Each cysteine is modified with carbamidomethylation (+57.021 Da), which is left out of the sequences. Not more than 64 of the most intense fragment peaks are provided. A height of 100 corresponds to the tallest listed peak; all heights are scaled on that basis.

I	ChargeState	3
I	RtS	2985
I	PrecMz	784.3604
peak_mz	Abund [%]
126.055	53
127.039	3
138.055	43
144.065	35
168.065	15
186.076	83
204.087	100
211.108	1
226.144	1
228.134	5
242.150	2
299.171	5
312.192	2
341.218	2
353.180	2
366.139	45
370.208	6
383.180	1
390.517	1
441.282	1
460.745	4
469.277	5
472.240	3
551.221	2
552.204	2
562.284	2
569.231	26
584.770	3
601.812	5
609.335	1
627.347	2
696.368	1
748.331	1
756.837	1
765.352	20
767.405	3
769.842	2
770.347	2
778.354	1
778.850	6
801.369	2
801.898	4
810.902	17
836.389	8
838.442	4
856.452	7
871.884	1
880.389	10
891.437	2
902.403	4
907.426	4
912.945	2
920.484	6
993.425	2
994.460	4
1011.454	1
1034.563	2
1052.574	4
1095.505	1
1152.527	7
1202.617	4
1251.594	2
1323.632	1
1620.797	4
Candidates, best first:
- VQAAVGTSAAPVPSDNH, carrying O-linked sugar of composition HexNAc2Hex2 (+730.264 Da) at an undetermined site - 0.90
Marked peaks: ox HexNAc at 204.087, ox HexNAc-H2O at 186.076, ox HexHexNAc at 366.139, ox HexNAc fragment at 138.055, ox HexNAc fragment at 144.065, y5 at 569.231, y7 at 765.352, Y0 2+ at 810.902, ox HexNAc-2H2O at 168.065, y8 at 836.389, y12 at 1152.527, b10 at 856.452, b4 at 370.208, b3 at 299.171, b2 at 228.134, b5 at 469.277, b12 at 1052.574, b10-H2O at 838.442, y10 at 994.460, Y0 at 1620.797, y9 at 907.426, b9-H2O at 767.405, y13 at 1251.594, y5-NH3 at 552.204, b4-NH3 at 353.180, y5-H2O at 551.221, b12-H2O at 1034.563, int AAV at 242.150, b7 at 627.347, y7-NH3 at 748.331, y7 2+ at 383.180, b2-NH3 at 211.108, y11 at 1095.505, a5 at 441.282, b7-H2O at 609.335, b8-H2O at 696.368

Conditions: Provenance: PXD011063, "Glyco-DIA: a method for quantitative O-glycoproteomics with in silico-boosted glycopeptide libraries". Species: Homo sapiens. Experimental condition: material: serum; depletion: top 12 abundant proteins depleted; extract: Jacalin lectin enrichment (T/Tn glycopeptides), high-pH fractionated. Digestion enzyme: trypsin. The peptide ions were fragmented by HCD; the mass spectrometer was Orbitrap Fusion.